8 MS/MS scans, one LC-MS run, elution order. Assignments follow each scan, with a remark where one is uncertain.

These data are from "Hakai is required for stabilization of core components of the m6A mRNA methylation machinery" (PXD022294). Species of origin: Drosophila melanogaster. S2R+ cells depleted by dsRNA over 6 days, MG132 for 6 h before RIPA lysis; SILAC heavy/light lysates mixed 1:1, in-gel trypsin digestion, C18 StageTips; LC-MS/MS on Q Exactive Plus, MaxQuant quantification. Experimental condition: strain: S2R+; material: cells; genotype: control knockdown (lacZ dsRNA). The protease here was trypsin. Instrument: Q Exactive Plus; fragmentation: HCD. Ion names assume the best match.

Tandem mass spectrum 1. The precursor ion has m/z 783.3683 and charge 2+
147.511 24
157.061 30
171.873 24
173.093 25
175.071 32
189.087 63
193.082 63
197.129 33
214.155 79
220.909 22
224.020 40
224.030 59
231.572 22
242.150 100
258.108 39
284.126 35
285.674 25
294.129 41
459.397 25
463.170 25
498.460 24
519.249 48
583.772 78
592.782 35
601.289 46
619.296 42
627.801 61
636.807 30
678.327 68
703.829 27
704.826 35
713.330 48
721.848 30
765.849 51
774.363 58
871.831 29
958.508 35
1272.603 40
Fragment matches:
y5	619.296
b2 +TS	189.087
y5-H2O	601.289
precursor-H2O++	774.363
Likeliest peptide: TSDSQSDLLLDSER (confidence 0.45)

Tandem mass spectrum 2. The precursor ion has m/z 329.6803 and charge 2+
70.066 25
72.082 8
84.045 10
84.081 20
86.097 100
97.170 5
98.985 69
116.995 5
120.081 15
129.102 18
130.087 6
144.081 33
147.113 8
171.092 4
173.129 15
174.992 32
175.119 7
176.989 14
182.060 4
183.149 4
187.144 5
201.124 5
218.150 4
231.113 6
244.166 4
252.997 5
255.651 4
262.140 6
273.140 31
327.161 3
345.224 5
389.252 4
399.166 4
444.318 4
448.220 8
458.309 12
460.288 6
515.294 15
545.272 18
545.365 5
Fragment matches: none
Likeliest peptide: unknown

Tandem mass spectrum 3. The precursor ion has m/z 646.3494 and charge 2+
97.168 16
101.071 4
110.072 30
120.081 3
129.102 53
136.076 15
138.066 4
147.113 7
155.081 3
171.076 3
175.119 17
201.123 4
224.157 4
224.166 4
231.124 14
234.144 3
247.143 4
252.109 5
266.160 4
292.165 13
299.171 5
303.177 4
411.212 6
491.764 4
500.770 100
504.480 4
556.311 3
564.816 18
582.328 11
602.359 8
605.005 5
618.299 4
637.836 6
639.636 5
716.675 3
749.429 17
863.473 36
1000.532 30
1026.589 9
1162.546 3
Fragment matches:
y1 +R	175.119
y5	602.359
y6 +F	749.429
y7 +N	863.473
y8 +H	1000.532
y8++	500.770
y9++ +K	564.816
b2 +YK	292.165
y8-H2O++	491.764
b3-H2O	411.212
precursor-NH3++	637.836
HN internal	252.109
KH internal	266.160
imm. H	110.072
imm. F	120.081
imm. Y	136.076
Likeliest peptide: YKHNFSNLLR (confidence 0.98)
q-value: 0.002

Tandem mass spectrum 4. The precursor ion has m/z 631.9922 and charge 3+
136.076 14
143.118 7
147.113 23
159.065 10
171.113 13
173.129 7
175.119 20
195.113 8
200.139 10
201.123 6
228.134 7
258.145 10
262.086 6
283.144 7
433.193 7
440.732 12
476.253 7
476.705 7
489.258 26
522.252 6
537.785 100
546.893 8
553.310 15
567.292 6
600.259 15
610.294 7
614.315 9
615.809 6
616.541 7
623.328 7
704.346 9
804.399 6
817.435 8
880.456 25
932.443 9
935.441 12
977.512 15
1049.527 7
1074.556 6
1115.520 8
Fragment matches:
y1 +R	175.119
y4 +TYQ	567.292
y5 +H	704.346
y6 +L	817.435
b2 +LN	228.134
b7++	433.193
a2	200.139
imm. Y	136.076
Likeliest peptide: LNEHQENIVLHTYQR (confidence 0.85)
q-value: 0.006

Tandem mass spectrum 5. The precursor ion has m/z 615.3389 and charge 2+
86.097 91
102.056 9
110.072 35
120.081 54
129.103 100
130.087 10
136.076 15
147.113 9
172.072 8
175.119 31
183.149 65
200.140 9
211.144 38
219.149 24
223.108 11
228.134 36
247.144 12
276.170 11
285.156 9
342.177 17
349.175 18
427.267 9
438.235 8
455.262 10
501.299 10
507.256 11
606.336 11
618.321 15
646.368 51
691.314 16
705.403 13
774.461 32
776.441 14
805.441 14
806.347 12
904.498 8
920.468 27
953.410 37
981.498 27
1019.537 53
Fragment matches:
y1 +R	175.119
y5	606.336
y6 +V	705.403
y7 +A	776.441
y8 +Q	904.498
b5-H2O	507.256
b9-NH3	981.498
a1	102.056
imm. F	120.081
Likeliest peptide: EPVQAVQVFGR (confidence 0.70); PIVDTTEVSLR (confidence 0.15)

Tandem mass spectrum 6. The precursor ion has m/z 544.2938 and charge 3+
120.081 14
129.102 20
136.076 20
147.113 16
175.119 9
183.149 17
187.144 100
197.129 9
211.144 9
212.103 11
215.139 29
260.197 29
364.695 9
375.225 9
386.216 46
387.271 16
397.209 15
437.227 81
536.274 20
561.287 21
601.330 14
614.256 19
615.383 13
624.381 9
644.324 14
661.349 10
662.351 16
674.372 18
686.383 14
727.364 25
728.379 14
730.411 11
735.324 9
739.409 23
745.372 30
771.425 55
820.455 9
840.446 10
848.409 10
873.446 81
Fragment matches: none
Likeliest peptide: unassigned

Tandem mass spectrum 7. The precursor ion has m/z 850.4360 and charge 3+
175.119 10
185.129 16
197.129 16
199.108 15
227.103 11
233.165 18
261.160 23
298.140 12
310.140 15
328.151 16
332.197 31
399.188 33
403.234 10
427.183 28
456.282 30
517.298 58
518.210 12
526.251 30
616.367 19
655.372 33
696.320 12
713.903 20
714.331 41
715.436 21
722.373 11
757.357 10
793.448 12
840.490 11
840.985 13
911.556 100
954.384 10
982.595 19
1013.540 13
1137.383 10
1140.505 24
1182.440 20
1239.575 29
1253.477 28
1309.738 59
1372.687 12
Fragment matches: none
Likeliest peptide: no peptide assigned

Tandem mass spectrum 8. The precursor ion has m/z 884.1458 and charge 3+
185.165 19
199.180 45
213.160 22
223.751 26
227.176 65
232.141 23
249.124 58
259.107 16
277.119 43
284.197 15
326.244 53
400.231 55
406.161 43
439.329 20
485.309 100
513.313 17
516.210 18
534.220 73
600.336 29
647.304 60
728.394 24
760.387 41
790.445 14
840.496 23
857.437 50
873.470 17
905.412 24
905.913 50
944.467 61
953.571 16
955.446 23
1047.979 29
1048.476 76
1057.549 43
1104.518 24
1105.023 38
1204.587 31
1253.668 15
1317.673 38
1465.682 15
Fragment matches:
y3 +PQR	400.231
y4 +I	513.313
y7 +EVV	840.496
y8 +I	953.571
y14-NH3++	790.445
Likeliest peptide: QRIEEIVADLEAQTTIEVVIPQR (confidence 0.60)